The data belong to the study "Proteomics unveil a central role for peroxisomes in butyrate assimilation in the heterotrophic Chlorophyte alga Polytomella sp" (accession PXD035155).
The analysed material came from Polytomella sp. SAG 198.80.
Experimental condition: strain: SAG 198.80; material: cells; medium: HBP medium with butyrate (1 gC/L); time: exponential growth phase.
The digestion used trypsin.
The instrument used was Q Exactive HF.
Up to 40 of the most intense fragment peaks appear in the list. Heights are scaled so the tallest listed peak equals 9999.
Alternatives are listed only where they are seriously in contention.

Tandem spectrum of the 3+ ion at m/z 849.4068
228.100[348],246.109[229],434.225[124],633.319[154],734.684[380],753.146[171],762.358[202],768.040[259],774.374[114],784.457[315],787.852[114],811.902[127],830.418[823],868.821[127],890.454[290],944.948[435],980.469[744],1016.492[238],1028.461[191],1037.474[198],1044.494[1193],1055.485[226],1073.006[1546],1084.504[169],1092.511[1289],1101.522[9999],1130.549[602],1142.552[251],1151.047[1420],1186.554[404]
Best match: SSAVGGGAANDLRGGEQEKEAQSAEK, probability 90%
Monoisotopic mass: 2545.2005 Da; Precursor mass error: -0.7 ppm; Matched intensity: 88%; Bonds covered: 12 of 25; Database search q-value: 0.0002; Source protein: HotDog ACOT-type domain-containing protein (PPAR00522_LOCUS14654, A0A7S0V8N1); Position in protein: 527-552; Residues the ladder does not order: G7-A8, N10-D11, L12-E18, A21-Q22, S23-K26
Assignments: b3-H2O at 228.100; b3 at 246.109; y4 at 434.225; y6 at 633.319; y7 at 762.358; y15^2 at 830.418; y8 at 890.454; y17^2 at 944.948; y18^2 at 980.469; y20^2 at 1044.494; y21^2 at 1073.006; y22-H2O^2 at 1092.511; y22^2 at 1101.522; y10-NH3 at 1130.549; y23-NH3^2 at 1142.552; y23^2 at 1151.047; y24^2 at 1186.554